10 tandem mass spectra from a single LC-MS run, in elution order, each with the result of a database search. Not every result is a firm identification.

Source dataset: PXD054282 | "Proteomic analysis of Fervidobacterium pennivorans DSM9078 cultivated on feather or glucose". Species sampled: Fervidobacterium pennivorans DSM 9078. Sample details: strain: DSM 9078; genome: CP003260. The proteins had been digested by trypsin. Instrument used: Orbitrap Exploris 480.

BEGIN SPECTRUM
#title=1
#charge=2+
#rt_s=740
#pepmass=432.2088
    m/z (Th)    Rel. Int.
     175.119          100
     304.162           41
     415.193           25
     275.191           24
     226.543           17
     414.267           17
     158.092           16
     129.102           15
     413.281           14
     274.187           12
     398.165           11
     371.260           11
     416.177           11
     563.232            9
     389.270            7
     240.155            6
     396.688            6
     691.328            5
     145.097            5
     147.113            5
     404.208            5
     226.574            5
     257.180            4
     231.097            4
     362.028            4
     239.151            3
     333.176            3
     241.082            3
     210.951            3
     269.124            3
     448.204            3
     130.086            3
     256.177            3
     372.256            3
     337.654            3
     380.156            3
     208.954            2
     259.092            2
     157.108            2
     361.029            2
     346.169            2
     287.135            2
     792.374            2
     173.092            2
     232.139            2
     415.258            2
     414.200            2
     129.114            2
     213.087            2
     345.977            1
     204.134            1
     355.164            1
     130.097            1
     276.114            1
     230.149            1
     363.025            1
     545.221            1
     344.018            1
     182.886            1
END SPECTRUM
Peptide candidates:
1. ATKDDGEK | high
Theoretical neutral mass: 862.4032 Da
Mass error: -0.2 ppm
Explained intensity: 14%
Backbone bonds with an ion: 6 of 7
Precursor neutral mass: 862.403 Da
Annotated peaks: y1-H2O = 129.102, y1-NH3 = 130.086, a2 = 145.097, y1 = 147.113, b2 = 173.092, y3 = 333.176, y6-NH3(2+) = 337.654, y6(2+) = 346.169, y7(2+) = 396.688, y4 = 448.204, y5-H2O = 545.221, y5 = 563.232, y6 = 691.328, y7 = 792.374

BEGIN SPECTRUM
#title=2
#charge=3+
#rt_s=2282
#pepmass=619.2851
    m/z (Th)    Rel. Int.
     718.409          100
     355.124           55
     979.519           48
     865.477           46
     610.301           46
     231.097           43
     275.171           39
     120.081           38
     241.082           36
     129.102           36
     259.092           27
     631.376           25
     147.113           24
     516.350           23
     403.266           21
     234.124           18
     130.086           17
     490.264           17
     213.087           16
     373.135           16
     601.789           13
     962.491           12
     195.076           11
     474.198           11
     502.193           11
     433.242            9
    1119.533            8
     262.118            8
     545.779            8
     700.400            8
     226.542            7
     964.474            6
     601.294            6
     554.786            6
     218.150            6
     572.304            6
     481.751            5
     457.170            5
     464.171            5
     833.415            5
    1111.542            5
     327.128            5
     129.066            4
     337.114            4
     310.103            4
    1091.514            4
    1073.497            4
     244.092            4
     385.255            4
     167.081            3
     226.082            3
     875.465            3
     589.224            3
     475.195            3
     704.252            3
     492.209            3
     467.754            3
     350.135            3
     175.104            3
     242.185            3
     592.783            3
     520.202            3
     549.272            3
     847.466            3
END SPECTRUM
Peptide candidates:
1. TTSNLTC(+57.02)EMEIDGEKK | low
Precursor neutral mass: 1854.833 Da
Annotated peaks: y1-H2O = 129.102, y1-NH3 = 130.086, y1 = 147.113, a2 = 175.104, b6-NH3 = 601.294

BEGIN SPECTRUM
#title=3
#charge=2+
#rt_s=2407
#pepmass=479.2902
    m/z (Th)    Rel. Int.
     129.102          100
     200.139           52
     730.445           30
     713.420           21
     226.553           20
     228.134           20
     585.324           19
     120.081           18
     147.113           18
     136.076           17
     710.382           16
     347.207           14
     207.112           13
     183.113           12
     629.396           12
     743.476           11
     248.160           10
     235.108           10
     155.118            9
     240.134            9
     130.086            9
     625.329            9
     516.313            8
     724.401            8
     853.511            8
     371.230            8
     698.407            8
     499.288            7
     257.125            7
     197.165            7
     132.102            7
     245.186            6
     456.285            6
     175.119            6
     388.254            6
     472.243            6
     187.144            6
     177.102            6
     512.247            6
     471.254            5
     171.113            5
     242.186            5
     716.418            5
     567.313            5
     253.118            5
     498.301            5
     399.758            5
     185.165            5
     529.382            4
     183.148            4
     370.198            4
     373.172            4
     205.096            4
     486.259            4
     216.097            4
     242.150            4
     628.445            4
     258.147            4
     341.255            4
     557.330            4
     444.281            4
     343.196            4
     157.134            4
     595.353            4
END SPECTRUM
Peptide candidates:
1. NLTIQQIK | very high
Theoretical neutral mass: 956.5655 Da
Mass error: +0.4 ppm
Explained intensity: 46%
Backbone bonds with an ion: 5 of 7
Precursor neutral mass: 956.566 Da
Annotated peaks: y1-H2O = 129.102, y1-NH3 = 130.086, y1 = 147.113, a2 = 200.139, b2 = 228.134, y2-H2O = 242.186, int TIQ = 343.196, y3-NH3 = 371.230, y3 = 388.254, int TIQQ = 471.254, y4-H2O = 498.301, y4-NH3 = 499.288, y4 = 516.313, y5 = 629.396, y6-NH3 = 713.420, y6 = 730.445

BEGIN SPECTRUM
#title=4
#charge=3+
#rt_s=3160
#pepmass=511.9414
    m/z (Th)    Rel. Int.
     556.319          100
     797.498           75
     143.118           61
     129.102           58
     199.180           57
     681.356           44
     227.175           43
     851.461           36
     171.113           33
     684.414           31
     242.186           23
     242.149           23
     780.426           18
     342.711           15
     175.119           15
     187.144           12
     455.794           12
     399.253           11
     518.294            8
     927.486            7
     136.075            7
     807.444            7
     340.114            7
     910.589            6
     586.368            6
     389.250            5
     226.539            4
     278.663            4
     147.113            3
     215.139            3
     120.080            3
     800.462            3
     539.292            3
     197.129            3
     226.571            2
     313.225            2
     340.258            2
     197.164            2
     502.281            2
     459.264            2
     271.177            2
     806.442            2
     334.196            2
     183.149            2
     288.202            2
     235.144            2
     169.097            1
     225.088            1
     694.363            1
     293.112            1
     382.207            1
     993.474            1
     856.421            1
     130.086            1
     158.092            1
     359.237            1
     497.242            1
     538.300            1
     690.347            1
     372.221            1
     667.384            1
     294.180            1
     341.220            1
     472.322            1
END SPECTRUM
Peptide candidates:
1. LLNSIHTMNYSLK | high
Theoretical neutral mass: 1532.8021 Da
Mass error: +0.2 ppm
Explained intensity: 25%
Backbone bonds with an ion: 5 of 12
Precursor neutral mass: 1532.802 Da
Annotated peaks: y1-H2O = 129.102, y1-NH3 = 130.086, immonium Y = 136.075, y1 = 147.113, a2 = 199.180, b2 = 227.175, y2-H2O = 242.186, a3 = 313.225, b3 = 341.220, y8(2+) = 497.242, b12(2+) = 694.363, y7 = 856.421, y8 = 993.474
Further peaks fit a co-eluting peptide: GIAVYETLR, charge 2, m/z 511.29; its peaks: b2 = 171.113, y1 = 175.119, b3 = 242.149, y2 = 288.202, y3 = 389.250, y4 = 518.294, y5 = 681.356, y6 = 780.426, y7 = 851.461

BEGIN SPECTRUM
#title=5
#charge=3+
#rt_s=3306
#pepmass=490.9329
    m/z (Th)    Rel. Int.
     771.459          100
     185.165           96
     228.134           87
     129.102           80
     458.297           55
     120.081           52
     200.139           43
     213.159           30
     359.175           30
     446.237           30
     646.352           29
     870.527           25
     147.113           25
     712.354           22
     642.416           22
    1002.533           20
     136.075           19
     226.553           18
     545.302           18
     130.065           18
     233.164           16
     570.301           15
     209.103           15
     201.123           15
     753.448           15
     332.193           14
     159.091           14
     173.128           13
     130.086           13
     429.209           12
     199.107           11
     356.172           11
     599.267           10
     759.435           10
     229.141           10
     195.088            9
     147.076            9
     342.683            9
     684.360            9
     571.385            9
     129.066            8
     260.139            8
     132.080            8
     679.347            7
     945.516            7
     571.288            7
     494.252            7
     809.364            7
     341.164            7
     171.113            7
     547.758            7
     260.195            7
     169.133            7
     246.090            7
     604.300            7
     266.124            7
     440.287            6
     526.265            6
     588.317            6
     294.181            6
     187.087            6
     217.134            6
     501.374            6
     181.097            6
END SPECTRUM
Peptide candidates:
1. IFAHGWLTVNGQK | very high
Theoretical neutral mass: 1469.7779 Da
Mass error: -0.7 ppm
Explained intensity: 34%
Backbone bonds with an ion: 10 of 12
Precursor neutral mass: 1469.777 Da
Annotated peaks: immonium F = 120.081, y1-H2O = 129.102, y1-NH3 = 130.086, y1 = 147.113, immonium W = 159.091, a2 = 233.164, int AHG = 266.124, b3 = 332.193, int FAH = 356.172, y4-NH3 = 429.209, y4 = 446.237, int HGWL = 494.252, y5 = 545.302, b10(2+) = 570.301, y6 = 646.352, y12(2+) = 679.347, a6 = 684.360, b6 = 712.354, y7 = 759.435, y8 = 945.516, y9 = 1002.533

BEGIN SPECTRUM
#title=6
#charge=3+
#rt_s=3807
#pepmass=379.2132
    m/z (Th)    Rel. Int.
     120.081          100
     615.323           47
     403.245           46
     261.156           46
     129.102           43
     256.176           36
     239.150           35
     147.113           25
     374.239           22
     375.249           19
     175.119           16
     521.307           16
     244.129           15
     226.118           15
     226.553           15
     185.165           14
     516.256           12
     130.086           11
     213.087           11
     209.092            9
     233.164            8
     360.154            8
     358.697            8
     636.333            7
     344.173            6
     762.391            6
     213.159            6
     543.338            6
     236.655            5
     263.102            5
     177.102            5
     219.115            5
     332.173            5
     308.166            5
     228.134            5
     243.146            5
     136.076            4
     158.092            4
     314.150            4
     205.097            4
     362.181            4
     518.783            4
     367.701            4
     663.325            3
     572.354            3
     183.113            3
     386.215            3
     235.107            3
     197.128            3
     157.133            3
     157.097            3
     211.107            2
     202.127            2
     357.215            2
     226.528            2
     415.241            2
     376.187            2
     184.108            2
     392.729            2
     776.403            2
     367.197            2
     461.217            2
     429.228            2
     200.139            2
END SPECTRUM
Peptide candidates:
1. VRFPDFLNK | very high
Theoretical neutral mass: 1134.6186 Da
Mass error: -0.7 ppm
Explained intensity: 75%
Backbone bonds with an ion: 8 of 8
Precursor neutral mass: 1134.618 Da
Annotated peaks: b2-NH3(2+) = 120.081, y1-H2O = 129.102, y1-NH3 = 130.086, y1 = 147.113, int LN-CO = 200.139, b3(2+) = 202.127, int PD = 213.087, int LN = 228.134, int DF-CO = 235.107, b2-NH3 = 239.150, y2-H2O = 243.146, y2-NH3 = 244.129, b2 = 256.176, y2 = 261.156, int DF = 263.102, b5(2+) = 308.166, y3-NH3 = 357.215, int FPD = 360.154, y6(2+) = 367.197, y3 = 374.239, a3 = 375.249, int DFL = 376.187, b3-NH3 = 386.215, b3 = 403.245, int RFPD = 516.256, y8(2+) = 518.783, y4 = 521.307, b5 = 615.323, y5 = 636.333, b6 = 762.391

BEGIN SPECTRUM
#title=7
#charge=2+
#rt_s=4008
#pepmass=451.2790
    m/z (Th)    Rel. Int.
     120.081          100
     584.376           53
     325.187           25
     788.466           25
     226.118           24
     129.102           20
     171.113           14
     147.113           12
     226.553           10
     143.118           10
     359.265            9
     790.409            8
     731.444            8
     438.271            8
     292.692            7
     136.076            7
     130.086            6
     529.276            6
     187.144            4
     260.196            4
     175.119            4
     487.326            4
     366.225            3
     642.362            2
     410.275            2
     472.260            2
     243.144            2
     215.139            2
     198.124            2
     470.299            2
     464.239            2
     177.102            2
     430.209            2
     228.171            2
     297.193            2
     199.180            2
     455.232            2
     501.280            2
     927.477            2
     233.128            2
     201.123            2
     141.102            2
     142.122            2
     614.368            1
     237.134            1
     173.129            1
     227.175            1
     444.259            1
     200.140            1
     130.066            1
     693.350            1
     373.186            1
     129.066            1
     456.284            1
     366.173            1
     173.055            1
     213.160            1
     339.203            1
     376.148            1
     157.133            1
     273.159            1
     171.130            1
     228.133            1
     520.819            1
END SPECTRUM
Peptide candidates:
1. LGFPQVLK | very high
Theoretical neutral mass: 900.5433 Da
Mass error: +0.2 ppm
Explained intensity: 80%
Backbone bonds with an ion: 7 of 7
Precursor neutral mass: 900.543 Da
Annotated peaks: immonium F = 120.081, y1-H2O = 129.102, y1-NH3 = 130.086, a2 = 143.118, y1 = 147.113, b2 = 171.113, int PQ-CO = 198.124, int QV-CO = 200.140, int VL = 213.160, int PQ = 226.118, int QV = 228.133, y2 = 260.196, y5(2+) = 292.692, int PQV = 325.187, y3 = 359.265, y6(2+) = 366.225, int FPQ = 373.186, int GFPQ = 430.209, int PQVL = 438.271, y4-NH3 = 470.299, y4 = 487.326, y5 = 584.376, a6 = 614.368, b6 = 642.362, y6 = 731.444, y7 = 788.466

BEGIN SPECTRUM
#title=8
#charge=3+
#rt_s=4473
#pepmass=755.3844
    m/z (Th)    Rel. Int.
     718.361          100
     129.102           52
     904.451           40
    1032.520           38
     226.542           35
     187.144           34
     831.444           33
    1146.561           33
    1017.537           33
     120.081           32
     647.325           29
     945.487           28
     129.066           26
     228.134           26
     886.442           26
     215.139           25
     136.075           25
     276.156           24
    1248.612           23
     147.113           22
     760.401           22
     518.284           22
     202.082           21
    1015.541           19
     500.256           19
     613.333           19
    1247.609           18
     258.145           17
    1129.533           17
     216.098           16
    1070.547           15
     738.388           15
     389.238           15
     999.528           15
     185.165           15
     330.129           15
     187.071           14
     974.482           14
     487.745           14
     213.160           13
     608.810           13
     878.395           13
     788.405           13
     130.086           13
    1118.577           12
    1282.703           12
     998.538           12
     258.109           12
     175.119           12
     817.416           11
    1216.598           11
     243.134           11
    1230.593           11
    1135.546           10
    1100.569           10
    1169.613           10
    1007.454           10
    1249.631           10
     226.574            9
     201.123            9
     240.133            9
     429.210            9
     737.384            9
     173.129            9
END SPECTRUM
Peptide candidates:
1. AGEGGKLFGSLTNSNIAEEIEK | very high
Theoretical neutral mass: 2263.1332 Da
Mass error: -0.8 ppm
Explained intensity: 74%
Backbone bonds with an ion: 17 of 21
Precursor neutral mass: 2263.131 Da
Annotated peaks: immonium F = 120.081, b2 = 129.066, y1-H2O = 129.102, y1-NH3 = 130.086, y1 = 147.113, int SL-CO = 173.129, int GE = 187.071, int LT-CO = 187.144, int SL = 201.123, int NS = 202.082, int LT = 215.139, int TN = 216.098, int NI = 228.134, int EI = 243.134, b3 = 258.109, y2-H2O = 258.145, y2 = 276.156, int AEE = 330.129, y3 = 389.238, int NSNI = 429.210, y4 = 518.284, b7 = 613.333, y5 = 647.325, y6 = 718.361, b8 = 760.401, b9 = 817.416, y7 = 831.444, b10-H2O = 886.442, b10 = 904.451, y8 = 945.487, b11-H2O = 999.528, b11 = 1017.537, y9 = 1032.520, b12-H2O = 1100.569, b12 = 1118.577, y10-NH3 = 1129.533, y10 = 1146.561, y11-NH3 = 1230.593, y11 = 1247.609, y11 13C = 1248.612

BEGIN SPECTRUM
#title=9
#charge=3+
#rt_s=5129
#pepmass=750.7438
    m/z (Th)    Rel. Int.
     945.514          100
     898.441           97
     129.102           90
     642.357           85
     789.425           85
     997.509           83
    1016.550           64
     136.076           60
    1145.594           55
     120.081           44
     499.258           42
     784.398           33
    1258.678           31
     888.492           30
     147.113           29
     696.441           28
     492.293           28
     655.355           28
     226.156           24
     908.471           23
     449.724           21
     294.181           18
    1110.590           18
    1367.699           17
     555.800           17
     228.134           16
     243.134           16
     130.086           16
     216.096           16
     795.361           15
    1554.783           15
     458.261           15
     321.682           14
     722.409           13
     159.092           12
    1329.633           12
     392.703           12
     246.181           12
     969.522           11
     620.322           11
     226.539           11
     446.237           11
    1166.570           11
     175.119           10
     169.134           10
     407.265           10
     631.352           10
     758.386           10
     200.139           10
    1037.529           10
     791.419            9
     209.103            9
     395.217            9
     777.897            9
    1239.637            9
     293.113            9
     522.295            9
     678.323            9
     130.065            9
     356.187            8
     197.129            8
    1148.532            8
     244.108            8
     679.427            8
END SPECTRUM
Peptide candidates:
1. KLNLQVPKYEEWTVDLFK | very high
Theoretical neutral mass: 2249.2096 Da
Mass error: -0.0 ppm
Explained intensity: 27%
Backbone bonds with an ion: 9 of 17
Precursor neutral mass: 2249.210 Da
Annotated peaks: immonium F = 120.081, y1-H2O = 129.102, y1-NH3 = 130.086, immonium Y = 136.076, y1 = 147.113, immonium W = 159.092, b4-H2O(2+) = 226.156, y2 = 294.181, y3 = 407.265, y7-NH3(2+) = 446.237, y4 = 522.295, b6 = 696.441, y6 = 722.409, y12(2+) = 777.897, y8 = 1037.529, y9 = 1166.570, y10 = 1329.633, y12 = 1554.783

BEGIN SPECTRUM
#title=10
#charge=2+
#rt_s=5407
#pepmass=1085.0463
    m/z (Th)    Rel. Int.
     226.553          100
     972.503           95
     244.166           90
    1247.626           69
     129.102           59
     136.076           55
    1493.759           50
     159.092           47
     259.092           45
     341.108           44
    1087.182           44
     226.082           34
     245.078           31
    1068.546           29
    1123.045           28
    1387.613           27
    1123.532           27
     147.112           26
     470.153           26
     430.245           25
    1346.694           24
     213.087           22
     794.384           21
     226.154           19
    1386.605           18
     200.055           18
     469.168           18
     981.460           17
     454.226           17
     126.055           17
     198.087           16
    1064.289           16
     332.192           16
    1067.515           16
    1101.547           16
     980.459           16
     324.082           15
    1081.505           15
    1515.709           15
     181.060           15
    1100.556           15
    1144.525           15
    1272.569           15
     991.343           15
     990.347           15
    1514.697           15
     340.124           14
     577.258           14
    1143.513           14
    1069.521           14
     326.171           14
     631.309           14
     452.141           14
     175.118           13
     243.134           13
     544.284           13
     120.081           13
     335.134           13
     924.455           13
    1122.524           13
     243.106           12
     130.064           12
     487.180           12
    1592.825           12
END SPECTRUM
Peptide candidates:
1. IEGNYVFVFQPAEETIGGAK | high
Theoretical neutral mass: 2168.0790 Da
Mass error: -0.4 ppm
Explained intensity: 30%
Backbone bonds with an ion: 9 of 19
Precursor neutral mass: 2168.078 Da
Annotated peaks: immonium F = 120.081, y1-H2O = 129.102, immonium Y = 136.076, y1 = 147.112, b2 = 243.134, y4 = 332.192, int GNY = 335.134, b5 = 577.258, y10 = 972.503, b9 = 1069.521, y11 = 1100.556, y12 = 1247.626, y13 = 1346.694, y14 = 1493.759, y15 = 1592.825
Further peaks fit a co-eluting peptide: QNDEQYDDPDLQYLKNEYWSYNWPK, charge 3, m/z 1084.48; its peaks: b2 = 243.106, y2 = 244.166, y3 = 430.245, b4 = 487.180, y4 = 544.284, y6 = 794.384, y7 = 980.459, y9 = 1272.569, y10 = 1386.605, y11 = 1514.697